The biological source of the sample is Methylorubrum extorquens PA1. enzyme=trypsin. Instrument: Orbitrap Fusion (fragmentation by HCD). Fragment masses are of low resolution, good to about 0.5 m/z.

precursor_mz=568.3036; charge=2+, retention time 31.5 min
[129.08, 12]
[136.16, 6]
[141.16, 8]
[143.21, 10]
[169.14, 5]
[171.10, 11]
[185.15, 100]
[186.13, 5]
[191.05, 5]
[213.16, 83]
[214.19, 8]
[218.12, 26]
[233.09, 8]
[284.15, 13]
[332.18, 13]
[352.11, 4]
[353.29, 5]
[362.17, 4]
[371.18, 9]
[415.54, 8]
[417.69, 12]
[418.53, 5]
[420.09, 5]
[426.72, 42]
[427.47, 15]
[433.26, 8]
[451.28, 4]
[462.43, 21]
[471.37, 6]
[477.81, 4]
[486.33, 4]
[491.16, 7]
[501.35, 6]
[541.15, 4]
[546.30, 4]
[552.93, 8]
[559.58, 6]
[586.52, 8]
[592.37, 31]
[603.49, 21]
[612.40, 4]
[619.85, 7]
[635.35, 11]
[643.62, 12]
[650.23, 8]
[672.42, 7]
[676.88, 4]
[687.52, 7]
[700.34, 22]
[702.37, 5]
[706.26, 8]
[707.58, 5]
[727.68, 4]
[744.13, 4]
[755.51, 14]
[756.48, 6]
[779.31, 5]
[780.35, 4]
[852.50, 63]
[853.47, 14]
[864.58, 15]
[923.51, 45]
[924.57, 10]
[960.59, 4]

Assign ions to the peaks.
  129.08 y1-H2O
  136.16 imm. Y
  185.15 a2
  213.16 b2
  218.12 y2
  284.15 b3
  353.29 a4
  420.09 y4
  426.72 y8++
  462.43 y9++
  491.16 y5
  592.37 y6
  755.51 y7
  756.48 y7 M+1
  852.50 y8
  853.47 y8 M+1
  923.51 y9
  924.57 y9 M+1

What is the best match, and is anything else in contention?
1. VIAPYTASDAK | confident

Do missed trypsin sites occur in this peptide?
Zero missed sites.

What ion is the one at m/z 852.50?
The peak at m/z 852.50 is the ion y8, which here means the last 8 residues (PYTASDAK), charge 1+.

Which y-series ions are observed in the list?
y2, y4, y5, y6, y7, y8 and y9.